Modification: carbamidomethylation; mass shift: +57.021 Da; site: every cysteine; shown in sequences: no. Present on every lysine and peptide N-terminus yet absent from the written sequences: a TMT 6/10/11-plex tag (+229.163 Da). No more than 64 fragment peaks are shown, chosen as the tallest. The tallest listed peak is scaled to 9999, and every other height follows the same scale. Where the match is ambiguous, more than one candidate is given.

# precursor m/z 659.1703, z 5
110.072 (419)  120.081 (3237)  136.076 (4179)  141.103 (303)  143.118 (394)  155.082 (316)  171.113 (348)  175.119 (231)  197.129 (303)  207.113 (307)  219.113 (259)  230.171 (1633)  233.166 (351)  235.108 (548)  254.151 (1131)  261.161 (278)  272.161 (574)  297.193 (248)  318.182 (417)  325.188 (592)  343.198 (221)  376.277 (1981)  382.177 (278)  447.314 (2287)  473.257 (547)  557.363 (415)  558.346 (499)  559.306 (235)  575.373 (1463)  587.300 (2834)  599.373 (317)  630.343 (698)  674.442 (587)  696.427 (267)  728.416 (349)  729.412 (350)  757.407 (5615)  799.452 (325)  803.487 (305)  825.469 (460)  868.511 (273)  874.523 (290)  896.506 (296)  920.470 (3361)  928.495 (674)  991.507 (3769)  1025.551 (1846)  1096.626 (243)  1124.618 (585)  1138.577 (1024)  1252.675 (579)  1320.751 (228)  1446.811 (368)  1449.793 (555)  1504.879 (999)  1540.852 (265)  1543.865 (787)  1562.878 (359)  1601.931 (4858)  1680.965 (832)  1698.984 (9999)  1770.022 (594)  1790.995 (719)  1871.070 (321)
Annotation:
376.28,y1 +K
447.31,y2 +A
575.37,y3 +Q
674.44,y4 +V
803.49,y5 +E
874.52,y6 +A
1504.88,y10
1601.93,y11 +P
1698.98,y12 +P
1770.02,y13 +A
1871.07,y14 +T
473.26,b2 +EN
587.30,b3 +N
757.41,b5 +AV
920.47,b6 +Y
991.51,b7 +A
1138.58,b8 +F
557.36,y3-H2O
558.35,y3-NH3
1680.97,y12-H2O
559.31,a3
729.41,a5
143.12,int(AV-CO)
155.08,int(PG)
171.11,int(AV)
207.11,int(YA-CO)
219.11,int(AF)
233.17,int(FL-CO)
235.11,int(YA)
254.15,int(GLT-H2O)
261.16,int(FL)
272.16,int(GLT)
318.18,int(FLG)
343.20,int(GLTA)
382.18,int(YAF)
599.37,int(PGSK)
696.43,int(PPGSK)
728.42,int(PGSKE)
799.45,int(PGSKEA)
825.47,int(PPGSKE)
120.08,immonium F
136.08,immonium Y
230.17,intact tag
ID: ENNAVYAFLGLTAPPGSKEAEVQAK
Posterior probability: 99%
Modified residues: only the fixed ones | Matched intensity: 85% | Bonds covered: 17 of 24 | From protein: Adapter SH3BGRL (SH3BGRL, O75368) | Protein positions: 87-111 | Precursor neutral mass: 3290.815 Da

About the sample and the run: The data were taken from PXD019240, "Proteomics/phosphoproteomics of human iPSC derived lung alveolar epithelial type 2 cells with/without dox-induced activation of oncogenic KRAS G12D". The origin of the sample is Homo sapiens. The peptides result from digestion with trypsin. Acquired on Q Exactive HF-X. Fragment m/z values are singly charged equivalents where a charge could be assigned, and as recorded otherwise.